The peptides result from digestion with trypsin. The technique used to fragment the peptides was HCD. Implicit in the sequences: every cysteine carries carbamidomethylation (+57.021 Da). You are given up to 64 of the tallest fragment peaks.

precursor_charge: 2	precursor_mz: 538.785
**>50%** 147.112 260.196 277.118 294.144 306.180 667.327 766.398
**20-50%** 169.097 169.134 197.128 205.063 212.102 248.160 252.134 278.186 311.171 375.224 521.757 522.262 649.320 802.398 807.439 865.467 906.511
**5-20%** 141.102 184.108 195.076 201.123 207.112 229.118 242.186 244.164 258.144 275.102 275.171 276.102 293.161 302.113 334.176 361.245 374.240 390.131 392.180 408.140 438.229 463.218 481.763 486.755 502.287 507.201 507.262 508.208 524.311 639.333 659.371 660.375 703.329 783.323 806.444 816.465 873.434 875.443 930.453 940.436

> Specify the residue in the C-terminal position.
Lysine (K).

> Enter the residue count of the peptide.
The peptide is 9 residues long.

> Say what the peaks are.
147.112 y1; 169.134 int PV-28; 184.108 a2; 195.076 b2-17; 197.128 int PV; 201.123 int VE-28; 212.102 b2; 229.118 int VE; 242.186 y2-18; 260.196 y2; 293.161 b3-18; 294.144 b3-17; 311.171 b3; 375.224 y3; 390.131 int EYD-18; 392.180 int VEY; 408.140 int EYD; 481.763 y8^2; 649.320 y5-18; 667.327 y5; 703.329 int PVVEYD; 766.398 y6; 865.467 y7; 930.453 b8

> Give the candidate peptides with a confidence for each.
NPVVEYDLK (99%)